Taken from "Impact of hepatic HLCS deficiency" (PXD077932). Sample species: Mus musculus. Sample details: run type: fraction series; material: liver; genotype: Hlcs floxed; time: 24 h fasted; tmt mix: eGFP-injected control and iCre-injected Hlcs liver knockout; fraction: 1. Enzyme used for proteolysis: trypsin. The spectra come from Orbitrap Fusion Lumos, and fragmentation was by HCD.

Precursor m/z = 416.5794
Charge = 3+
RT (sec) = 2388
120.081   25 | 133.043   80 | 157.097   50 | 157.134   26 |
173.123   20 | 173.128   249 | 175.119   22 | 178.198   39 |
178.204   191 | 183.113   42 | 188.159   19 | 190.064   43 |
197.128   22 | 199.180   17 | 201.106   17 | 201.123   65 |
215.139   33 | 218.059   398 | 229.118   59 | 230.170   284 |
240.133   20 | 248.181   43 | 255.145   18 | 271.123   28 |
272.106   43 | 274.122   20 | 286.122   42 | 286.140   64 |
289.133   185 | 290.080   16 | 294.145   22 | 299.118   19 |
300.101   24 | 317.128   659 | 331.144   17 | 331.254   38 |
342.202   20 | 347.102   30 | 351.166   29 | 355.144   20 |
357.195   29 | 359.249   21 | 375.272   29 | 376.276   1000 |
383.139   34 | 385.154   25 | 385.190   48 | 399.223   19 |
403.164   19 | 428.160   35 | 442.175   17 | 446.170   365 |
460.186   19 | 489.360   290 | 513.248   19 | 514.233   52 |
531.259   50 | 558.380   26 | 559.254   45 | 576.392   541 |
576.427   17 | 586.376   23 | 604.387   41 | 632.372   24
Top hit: C[Carbamidomethyl]GVEIISLK[TMT6plex]
Match probability: 99%
PTMs: carbamidomethylation on C1 and a TMT 6/10/11-plex tag on K9
Formula: C52[13C]4H99N12[15N]O16S
Calculated monoisotopic mass: 1246.7158 Da
Precursor mass error: +0.5 ppm
Bond coverage: 7 of 8
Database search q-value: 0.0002
Protein match: Long-chain-fatty-acid--CoA ligase 1 (Acsl1, P41216)
Location: 242-250
Species: Mus musculus
Neutral mass: 1246.716 Da
Residues the ladder does not order: C1-G2
Peak identities:
m/z 376.276: y1
m/z 489.360: y2
m/z 576.392: y3
m/z 218.059: b2
m/z 317.128: b3
m/z 446.170: b4
m/z 559.254: b5
m/z 359.249: y1-NH3
m/z 558.380: y3-H2O
m/z 299.118: b3-H2O
m/z 428.160: b4-H2O
m/z 133.043: a1
m/z 190.064: a2
m/z 289.133: a3
m/z 531.259: a5
m/z 157.097: int(GV)
m/z 173.128: int(IS-CO)
m/z 183.113: int(IS-H2O)
m/z 201.123: int(IS)
m/z 229.118: int(VE)
m/z 286.140: int(GVE)
m/z 342.202: int(VEI)
m/z 399.223: int(GVEI)
m/z 230.170: tag ion